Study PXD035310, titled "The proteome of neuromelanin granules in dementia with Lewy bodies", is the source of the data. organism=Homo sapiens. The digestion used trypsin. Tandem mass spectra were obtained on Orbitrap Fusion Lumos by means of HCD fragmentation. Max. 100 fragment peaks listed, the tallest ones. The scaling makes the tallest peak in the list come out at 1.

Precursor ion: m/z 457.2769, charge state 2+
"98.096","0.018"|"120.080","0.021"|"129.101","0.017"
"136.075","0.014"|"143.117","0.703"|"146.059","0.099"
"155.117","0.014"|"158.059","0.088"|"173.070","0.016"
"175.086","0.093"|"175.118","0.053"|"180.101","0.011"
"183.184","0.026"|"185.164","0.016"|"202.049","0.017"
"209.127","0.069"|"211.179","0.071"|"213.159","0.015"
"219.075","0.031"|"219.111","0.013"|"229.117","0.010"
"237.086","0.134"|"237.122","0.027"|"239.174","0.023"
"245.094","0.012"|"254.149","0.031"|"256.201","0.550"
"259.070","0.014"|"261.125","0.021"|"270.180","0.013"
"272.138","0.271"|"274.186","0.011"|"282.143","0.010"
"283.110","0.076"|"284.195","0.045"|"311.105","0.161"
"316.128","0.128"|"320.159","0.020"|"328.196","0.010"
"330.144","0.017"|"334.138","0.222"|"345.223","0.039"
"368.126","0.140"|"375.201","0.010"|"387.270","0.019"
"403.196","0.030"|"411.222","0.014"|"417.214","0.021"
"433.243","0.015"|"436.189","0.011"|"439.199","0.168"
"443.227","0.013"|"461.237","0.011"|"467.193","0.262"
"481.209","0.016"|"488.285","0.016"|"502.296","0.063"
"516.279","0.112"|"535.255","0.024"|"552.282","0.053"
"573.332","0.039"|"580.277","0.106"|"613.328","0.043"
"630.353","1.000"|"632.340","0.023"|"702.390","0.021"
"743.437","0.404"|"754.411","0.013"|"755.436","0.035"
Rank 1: (+57.02)-LLGDLGLR
Confidence in the match: strong
Modified residues: carbamidomethylation on the N-terminus
From protein: Myelin-associated glycoprotein (MAG, P20916)
Location: 91-98
Protein's organism: Homo sapiens
Neutral mass: 912.539 Da
Order taken from the database: D4-L5, G6-L7
Peak annotations: y1 (175.118), y3 (345.223), y5 (573.332), y6 (630.353), y7 (743.437), b2 (284.195), y3-NH3 (328.196), y6-NH3 (613.328), a1 (143.117), a2 (256.201), DL internal (229.117)